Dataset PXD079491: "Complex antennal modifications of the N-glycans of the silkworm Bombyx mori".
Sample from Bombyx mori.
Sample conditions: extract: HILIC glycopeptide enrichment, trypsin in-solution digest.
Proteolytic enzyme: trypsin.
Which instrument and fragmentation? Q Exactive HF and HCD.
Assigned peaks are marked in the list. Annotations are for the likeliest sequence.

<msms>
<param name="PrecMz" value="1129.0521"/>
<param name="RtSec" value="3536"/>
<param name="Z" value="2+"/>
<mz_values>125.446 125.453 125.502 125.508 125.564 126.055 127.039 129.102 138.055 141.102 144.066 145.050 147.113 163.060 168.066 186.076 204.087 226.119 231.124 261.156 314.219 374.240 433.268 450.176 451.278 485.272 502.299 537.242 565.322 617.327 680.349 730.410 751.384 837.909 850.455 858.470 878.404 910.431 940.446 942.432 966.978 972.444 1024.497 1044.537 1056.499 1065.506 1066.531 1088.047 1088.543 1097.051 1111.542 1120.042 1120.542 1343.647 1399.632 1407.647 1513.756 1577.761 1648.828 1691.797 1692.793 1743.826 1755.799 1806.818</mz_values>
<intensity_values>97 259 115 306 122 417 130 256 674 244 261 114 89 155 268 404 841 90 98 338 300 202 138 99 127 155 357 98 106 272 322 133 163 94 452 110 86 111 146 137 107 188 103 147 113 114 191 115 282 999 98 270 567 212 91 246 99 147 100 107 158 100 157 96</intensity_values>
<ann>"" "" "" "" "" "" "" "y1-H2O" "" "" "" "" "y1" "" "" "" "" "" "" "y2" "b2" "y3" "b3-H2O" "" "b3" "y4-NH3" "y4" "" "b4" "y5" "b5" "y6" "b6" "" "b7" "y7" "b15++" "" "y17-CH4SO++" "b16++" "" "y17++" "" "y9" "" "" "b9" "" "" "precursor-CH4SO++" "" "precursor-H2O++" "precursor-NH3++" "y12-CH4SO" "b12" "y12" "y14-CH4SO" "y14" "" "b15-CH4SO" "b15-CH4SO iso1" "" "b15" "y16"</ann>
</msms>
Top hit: [+57.0215]-KKHNDAVSEM[+15.9949]GEQLDQLNK, 40%; or KK[+57.0215]HNDAVSEM[+15.9949]GEQLDQLNK, 25%
The site of the modification is ambiguous.
Observed mass: 2256.090 Da